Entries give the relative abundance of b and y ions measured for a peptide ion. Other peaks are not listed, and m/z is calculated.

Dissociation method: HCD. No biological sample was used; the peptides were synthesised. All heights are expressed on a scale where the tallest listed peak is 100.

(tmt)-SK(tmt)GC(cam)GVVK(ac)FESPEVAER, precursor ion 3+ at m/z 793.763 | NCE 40
175.119 [81] = y1
317.202 [9] = b1
366.244 [6] = b3²⁺
375.199 [11] = y3
446.260 [30] = b4²⁺
474.267 [51] = y4
474.770 [100] = b5²⁺
524.305 [81] = b6²⁺
573.839 [39] = b7²⁺
603.310 [10] = y5
658.892 [36] = b8²⁺
674.460 [6] = b2
700.362 [34] = y6
732.426 [10] = b9²⁺
787.394 [51] = y7
796.947 [6] = b10²⁺
891.512 [10] = b4
916.437 [24] = y8
948.534 [25] = b5
1047.602 [23] = b6
1063.505 [30] = y9
1146.671 [9] = b7
1233.611 [18] = y10
1332.679 [12] = y11

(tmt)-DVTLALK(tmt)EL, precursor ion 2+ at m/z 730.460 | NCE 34
132.102 [2] = y1
345.197 [100] = b1
444.266 [37] = b2
545.313 [43] = b3
600.392 [54] = b7²⁺
618.402 [36] = y3
658.397 [42] = b4
664.913 [66] = b8²⁺
729.434 [61] = b5
731.486 [52] = y4
802.524 [36] = y5
842.518 [33] = b6
915.608 [19] = y6
1016.655 [32] = y7
1115.724 [22] = y8

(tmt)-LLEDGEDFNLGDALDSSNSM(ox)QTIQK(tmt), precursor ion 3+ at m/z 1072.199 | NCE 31
343.254 [12] = b1
376.276 [70] = y1
456.338 [6] = b2
504.334 [100] = y2
540.800 [3] = y7²⁺
585.381 [15] = b3
617.418 [42] = y3
700.408 [24] = b4
718.466 [42] = y4
846.525 [24] = y5
886.472 [21] = b6
993.560 [6] = y6
1001.499 [48] = b7
1080.592 [15] = y7
1148.567 [24] = b8
1194.635 [12] = y8
1262.610 [45] = b9
1281.667 [6] = y9
1368.699 [12] = y10
1375.694 [21] = b10
1483.726 [15] = y11
1547.743 [12] = b12
1618.780 [12] = b13
1731.864 [6] = b14

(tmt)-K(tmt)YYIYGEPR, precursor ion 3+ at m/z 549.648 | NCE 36
175.119 [16] = y1
272.172 [100] = y2
294.218 [7] = b1²⁺
375.749 [10] = b2²⁺
457.281 [29] = b3²⁺
513.823 [23] = b4²⁺
587.428 [2] = b1
595.355 [15] = b5²⁺
621.299 [8] = y5
623.865 [30] = b6²⁺
688.387 [59] = b7²⁺
734.383 [6] = y6
736.913 [2] = b8²⁺
750.491 [1] = b2
897.446 [4] = y7
913.555 [3] = b3
1026.639 [2] = b4
1060.510 [5] = y8
1246.724 [1] = b6

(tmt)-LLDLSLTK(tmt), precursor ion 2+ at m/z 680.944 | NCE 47
343.254 [68] = b1
376.276 [54] = y1
456.338 [21] = b2
477.323 [28] = y2
571.365 [100] = b3
590.407 [11] = y3
677.440 [14] = y4
684.449 [19] = b4
771.481 [23] = b5
790.524 [11] = y5
884.565 [4] = b6
905.551 [6] = y6
985.613 [2] = b7

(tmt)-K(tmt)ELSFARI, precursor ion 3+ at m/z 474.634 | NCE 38
132.102 [11] = y1
288.203 [4] = y2
294.218 [19] = b1²⁺
358.739 [61] = b2²⁺
359.240 [22] = y3
415.281 [33] = b3²⁺
458.797 [100] = b4²⁺
506.309 [8] = y4
532.331 [100] = b5²⁺
567.850 [78] = b6²⁺
593.341 [40] = y5
706.425 [17] = y6
835.467 [13] = y7
916.587 [3] = b4